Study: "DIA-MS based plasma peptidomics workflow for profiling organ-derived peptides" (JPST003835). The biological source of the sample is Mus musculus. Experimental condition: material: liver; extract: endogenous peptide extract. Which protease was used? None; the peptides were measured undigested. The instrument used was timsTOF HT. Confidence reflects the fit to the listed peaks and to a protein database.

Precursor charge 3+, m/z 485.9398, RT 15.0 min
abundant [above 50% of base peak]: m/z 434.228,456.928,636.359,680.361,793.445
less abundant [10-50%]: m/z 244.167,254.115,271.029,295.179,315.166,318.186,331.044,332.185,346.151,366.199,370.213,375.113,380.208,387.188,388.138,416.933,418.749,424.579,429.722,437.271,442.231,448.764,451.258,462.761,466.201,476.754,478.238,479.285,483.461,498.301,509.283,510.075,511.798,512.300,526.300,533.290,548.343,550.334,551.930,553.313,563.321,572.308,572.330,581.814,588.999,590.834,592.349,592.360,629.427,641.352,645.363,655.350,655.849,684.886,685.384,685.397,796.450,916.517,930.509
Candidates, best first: {"SPKNVHLFVTGEK": 0.99}
Chemical formula: C66H106N18O19; Monoisotopic mass: 1454.7882 Da; Precursor mass error: +6.5 ppm; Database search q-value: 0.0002; Source protein: U3 small nucleolar RNA-associated protein 25 homolog (Utp25, Q8BTT6); Protein's organism: Mus musculus; Neutral mass: 1454.798 Da; Order not fixed by the main ion series: N4-V5, T10-G11
Annotated peaks:
* 434.228 = y4
* 533.290 = y5
* 680.361 = y6
* 793.445 = y7
* 930.509 = y8
* 572.308 = y10 2+
* 636.359 = y11 2+
* 424.579 = y11 3+
* 684.886 = y12 2+
* 456.928 = y12 3+
* 526.300 = b5
* 332.185 = b6 2+
* 511.798 = b9 2+
* 590.834 = b11 2+
* 655.350 = b12 2+
* 315.166 = y3-H2O
* 295.179 = b3-H2O
* 380.208 = b7-NH3 2+
* 553.313 = b10-H2O 2+
* 581.814 = b11-H2O 2+
* 498.301 = a5
* 387.188 = internal VTGE
* 512.300 = b9 2+ isotope
* 655.849 = b12 2+ isotope